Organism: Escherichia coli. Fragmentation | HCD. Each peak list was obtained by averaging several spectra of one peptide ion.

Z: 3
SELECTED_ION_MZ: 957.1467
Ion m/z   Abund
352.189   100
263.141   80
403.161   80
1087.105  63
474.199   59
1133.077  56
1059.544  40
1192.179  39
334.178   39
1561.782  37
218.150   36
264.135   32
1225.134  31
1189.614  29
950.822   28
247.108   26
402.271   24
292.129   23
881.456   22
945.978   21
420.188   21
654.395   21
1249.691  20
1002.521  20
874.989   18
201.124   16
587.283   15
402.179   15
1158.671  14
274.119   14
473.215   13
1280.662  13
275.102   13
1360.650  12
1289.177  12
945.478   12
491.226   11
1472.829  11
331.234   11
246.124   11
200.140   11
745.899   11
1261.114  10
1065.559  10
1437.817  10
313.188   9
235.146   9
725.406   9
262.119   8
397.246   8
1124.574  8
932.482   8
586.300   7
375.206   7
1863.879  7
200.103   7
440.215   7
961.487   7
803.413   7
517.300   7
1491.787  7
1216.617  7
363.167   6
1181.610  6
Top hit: QYQALFN[Deamidated]LEGVDLEFRDEALDAIAK 0.99
Matched intensity: 40%; Backbone bonds with an ion: 12 of 24; From protein: ATP-dependent Clp protease ATP-binding subunit ClpX (clpX, P0A6H1); Order not shown by the fragments: Q1-Y2, L5-N7, G10-V11, L13-L20, A24-K25
Assigned peaks: {"218.150": "y2", "331.234": "y3", "402.271": "y4", "517.300": "y5", "745.899": "y13 2+", "803.413": "y14 2+", "881.456": "y16 2+", "945.978": "y17 2+", "1002.521": "y18 2+", "292.129": "b2", "420.188": "b3", "491.226": "b4", "200.140": "y2-H2O", "201.124": "y2-NH3", "1216.617": "y22-H2O 2+", "1280.662": "y23-H2O 2+", "274.119": "b2-H2O", "275.102": "b2-NH3", "402.179": "b3-H2O", "403.161": "b3-NH3", "473.215": "b4-H2O", "474.199": "b4-NH3", "586.300": "b5-H2O", "587.283": "b5-NH3", "961.487": "b8-H2O", "264.135": "a2", "200.103": "internal-QA", "313.188": "internal-QAL", "363.167": "internal-YQA"}